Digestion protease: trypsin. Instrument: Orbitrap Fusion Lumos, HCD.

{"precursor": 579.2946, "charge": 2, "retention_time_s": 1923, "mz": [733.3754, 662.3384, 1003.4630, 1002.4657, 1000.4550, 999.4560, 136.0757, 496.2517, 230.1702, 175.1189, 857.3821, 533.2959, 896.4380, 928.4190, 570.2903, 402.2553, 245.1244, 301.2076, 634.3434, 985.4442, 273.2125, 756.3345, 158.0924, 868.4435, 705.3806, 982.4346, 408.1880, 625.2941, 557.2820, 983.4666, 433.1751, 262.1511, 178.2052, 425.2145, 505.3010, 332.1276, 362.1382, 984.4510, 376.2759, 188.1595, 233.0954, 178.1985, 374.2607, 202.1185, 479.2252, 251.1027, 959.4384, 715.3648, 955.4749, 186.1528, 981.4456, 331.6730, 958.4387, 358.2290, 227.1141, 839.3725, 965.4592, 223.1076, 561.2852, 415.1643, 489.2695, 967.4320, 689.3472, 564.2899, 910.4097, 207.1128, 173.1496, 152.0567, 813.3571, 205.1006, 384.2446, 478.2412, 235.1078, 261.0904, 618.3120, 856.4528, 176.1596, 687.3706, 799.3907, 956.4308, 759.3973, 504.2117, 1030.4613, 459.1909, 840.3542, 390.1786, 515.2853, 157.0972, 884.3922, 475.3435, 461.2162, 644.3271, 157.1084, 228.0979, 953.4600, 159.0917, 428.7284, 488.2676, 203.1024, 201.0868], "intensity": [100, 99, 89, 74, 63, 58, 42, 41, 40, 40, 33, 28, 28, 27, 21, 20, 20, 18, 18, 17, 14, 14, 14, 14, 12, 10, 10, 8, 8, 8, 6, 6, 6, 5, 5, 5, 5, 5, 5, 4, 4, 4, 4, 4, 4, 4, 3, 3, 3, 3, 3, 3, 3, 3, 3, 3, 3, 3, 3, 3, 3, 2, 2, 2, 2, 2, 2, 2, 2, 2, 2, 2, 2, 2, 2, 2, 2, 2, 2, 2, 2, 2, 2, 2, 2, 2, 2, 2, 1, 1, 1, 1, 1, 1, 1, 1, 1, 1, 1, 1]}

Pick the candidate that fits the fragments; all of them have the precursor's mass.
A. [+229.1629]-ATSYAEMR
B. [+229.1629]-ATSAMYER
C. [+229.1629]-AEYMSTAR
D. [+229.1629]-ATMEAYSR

[+229.1629]-ATMEAYSR (D). Matched ions (b and y): 6 for A, 6 for B, 4 for C and 14 for D.

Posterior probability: 99%
Assigned peaks: immonium Y 136.08 | y1-H2O 157.11 | y1-NH3 158.09 | y1 175.12 | internal EA 201.09 | internal TM-CO 205.10 | internal AY-CO 207.11 | internal YS-CO 223.11 | intact tag 230.17 | internal TM 233.10 | internal AY 235.11 | y2-NH3 245.12 | internal YS 251.10 | internal ME 261.09 | y2 262.15 | a1 273.21 | b1 301.21 | internal MEA 332.13 | internal TME 362.14 | a2 374.26 | b2-H2O 384.24 | b2 402.26 | y3-NH3 408.19 | y3 425.21 | internal TMEA 433.18 | y4-H2O 478.24 | y4-NH3 479.23 | y4 496.25 | a3 505.30 | b3-H2O 515.29 | b3 533.30 | precursor-H2O 2+ 570.29 | y5 625.29 | a4 634.34 | b4-H2O 644.33 | b4 662.34 | a5 705.38 | b5-H2O 715.36 | b5 733.38 | y6 756.33 | y7-H2O 839.37 | y7-NH3 840.35 | y7 857.38 | a6 868.44 | b6 896.44 | a7 955.47 | b7-H2O 965.46 | b7 983.47